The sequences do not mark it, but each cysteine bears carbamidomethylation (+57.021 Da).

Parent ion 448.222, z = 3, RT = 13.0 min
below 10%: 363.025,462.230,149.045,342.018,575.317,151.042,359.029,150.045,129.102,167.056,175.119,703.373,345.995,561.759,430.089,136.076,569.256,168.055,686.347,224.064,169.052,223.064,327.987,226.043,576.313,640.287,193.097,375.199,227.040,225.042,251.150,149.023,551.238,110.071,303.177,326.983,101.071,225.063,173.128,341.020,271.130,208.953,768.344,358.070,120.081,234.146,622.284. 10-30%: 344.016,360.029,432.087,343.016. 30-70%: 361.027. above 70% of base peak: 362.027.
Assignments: 175.119 = y1, 375.199 = y3, 462.230 = y4, 575.317 = y5, 703.373 = y6, 251.150 = b2, 569.256 = b5, 640.287 = b6, 768.344 = b7, 686.347 = y6-NH3, 551.238 = b5-H2O, 101.071 = immonium Q, 110.071 = immonium H
Peptide call: IHGCTAQLSAER
Estimated confidence: highly likely, 90%
Modified residues: only the fixed ones
Formula: C54H91N19O19S
Explained intensity: 10%
Protein: OsmC/Ohr family protein (VC_A0838, Q9KLA8)
Organism: Vibrio cholerae
Observed mass: 1341.644 Da

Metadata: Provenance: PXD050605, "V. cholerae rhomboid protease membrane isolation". This one is from Vibrio cholerae O1 biovar El Tor str. N16961. Recorded for this sample: strain: N16961; material: membrane fraction; fraction: gel band 10. Digestion: trypsin. The measurements were made on Orbitrap Fusion Lumos.